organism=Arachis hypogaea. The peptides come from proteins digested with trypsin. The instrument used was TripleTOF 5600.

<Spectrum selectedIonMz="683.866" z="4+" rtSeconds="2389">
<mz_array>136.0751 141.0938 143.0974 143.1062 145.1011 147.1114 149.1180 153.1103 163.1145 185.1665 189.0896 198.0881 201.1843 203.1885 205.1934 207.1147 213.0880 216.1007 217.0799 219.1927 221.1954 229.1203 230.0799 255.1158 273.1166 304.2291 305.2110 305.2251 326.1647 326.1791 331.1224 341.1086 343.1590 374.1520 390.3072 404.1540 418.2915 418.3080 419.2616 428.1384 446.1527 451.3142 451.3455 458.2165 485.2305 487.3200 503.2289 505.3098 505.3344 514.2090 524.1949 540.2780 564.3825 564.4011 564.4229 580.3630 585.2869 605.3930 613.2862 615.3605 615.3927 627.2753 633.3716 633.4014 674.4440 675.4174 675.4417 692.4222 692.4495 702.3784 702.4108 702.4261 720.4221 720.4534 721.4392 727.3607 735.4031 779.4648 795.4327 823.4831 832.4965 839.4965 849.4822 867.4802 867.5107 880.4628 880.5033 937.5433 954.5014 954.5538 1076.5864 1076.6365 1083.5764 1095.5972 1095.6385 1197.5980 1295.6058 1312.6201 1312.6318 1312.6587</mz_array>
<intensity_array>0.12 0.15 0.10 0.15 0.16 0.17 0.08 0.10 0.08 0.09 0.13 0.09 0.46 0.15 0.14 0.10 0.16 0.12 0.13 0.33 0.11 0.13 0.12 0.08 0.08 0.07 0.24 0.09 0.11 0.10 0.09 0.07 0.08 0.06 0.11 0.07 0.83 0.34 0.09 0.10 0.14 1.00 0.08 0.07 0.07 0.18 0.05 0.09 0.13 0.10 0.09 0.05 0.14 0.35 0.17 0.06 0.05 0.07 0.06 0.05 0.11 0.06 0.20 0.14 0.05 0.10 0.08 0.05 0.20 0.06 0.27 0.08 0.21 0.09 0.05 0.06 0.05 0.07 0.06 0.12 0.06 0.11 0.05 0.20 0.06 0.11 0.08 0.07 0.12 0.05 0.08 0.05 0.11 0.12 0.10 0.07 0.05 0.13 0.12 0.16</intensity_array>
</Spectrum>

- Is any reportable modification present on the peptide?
  Yes, it has an iTRAQ 8-plex tag on the N-terminus and an iTRAQ 8-plex tag on K19.

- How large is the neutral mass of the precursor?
  Result 2731.435 Da; calc: (m/z − 1.00728) × 4.

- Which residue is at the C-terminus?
  Lysine, i.e. K.

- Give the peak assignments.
  451.3142: y1 +K[iTRAQ8plex], 564.4011: y2 +L, 692.4495: y3 +Q, 823.4831: y4 +M, 937.5433: y5 +N, 1095.5972: y7 +GT, 418.2915: b1 +[iTRAQ8plex]-I, 505.3344: b2 +S, 633.3716: b3 +Q, 720.4221: b4 +S, 867.4802: b5 +F, 954.5014: b6 +S, 1083.5764: b7 +E, 1197.5980: b8 +N, 1312.6318: b9 +D, 674.4440: y3-H2O, 675.4417: y3-NH3, 487.3200: b2-H2O, 702.4108: b4-H2O, 849.4822: b5-H2O, 1295.6058: b9-NH3, 390.3072: a1, 605.3930: a3, 692.4222: a4, 273.1166: int. GTN, 331.1224: int. SEN, 343.1590: int. NDL, 404.1540: int. GTNM, 446.1527: int. SEND, 305.2110: whole tag

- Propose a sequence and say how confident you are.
  [iTRAQ8plex]-ISQSFSENDLLVGTNMQLK[iTRAQ8plex] (firm, 99%)